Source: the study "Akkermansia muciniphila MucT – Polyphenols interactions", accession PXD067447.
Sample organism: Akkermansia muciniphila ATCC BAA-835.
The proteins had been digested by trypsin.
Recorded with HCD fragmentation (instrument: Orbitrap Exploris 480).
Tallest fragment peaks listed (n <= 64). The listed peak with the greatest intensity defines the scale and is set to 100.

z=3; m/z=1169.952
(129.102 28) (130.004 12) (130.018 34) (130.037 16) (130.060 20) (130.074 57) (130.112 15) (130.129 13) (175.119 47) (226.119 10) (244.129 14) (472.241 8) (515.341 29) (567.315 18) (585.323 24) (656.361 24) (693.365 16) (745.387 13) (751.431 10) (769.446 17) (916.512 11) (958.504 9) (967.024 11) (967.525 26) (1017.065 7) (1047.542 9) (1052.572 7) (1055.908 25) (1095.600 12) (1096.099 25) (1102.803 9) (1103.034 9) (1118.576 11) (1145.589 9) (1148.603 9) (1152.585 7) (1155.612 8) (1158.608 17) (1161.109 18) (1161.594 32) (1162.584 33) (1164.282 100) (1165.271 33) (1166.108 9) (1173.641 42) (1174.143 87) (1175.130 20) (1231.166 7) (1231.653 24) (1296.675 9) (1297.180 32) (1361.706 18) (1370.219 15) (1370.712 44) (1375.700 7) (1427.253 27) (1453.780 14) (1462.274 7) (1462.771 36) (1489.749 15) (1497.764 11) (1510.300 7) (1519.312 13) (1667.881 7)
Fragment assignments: 175.119: y_1 +R, 515.341: y_4 +ALR, 967.024: y_17(2+), 1095.600: y_20(2+) +SAV, 1173.641: y_22(2+) +GV, 1231.166: y_23(2+) +D, 1296.675: y_24(2+) +M, 1370.219: y_25(2+) +F, 1462.274: y_27(2+) +AL, 472.241: b_4, 585.323: b_5 +L, 656.361: b_6 +A, 769.446: b_7 +L, 916.512: b_8 +F, 1047.542: b_9 +M, 1162.584: b_10 +D, 958.504: y_17-17(2+), 1361.706: y_25-17(2+), 1510.300: y_28-17(2+), 567.315: b_5-18, 751.431: b_7-18, 1164.282: parent-17(3+), 226.119: internal-GVS-18, 244.129: internal-GVS, 1096.099: y_20(2+) isotope, 1174.143: y_22(2+) isotope, 1370.712: y_25(2+) isotope
Top hit: EVDKLALFMDGVSAVPIYGGSSFRPQLDALRR
Confidence: high
Calculated monoisotopic mass: 3506.8344 Da; Matched intensity: 49%; Cleavages seen: 11 of 31; From protein: RNA helicase (Amuc_0452, B2UNH8); Species: Akkermansia muciniphila; Measured neutral mass: 3506.834 Da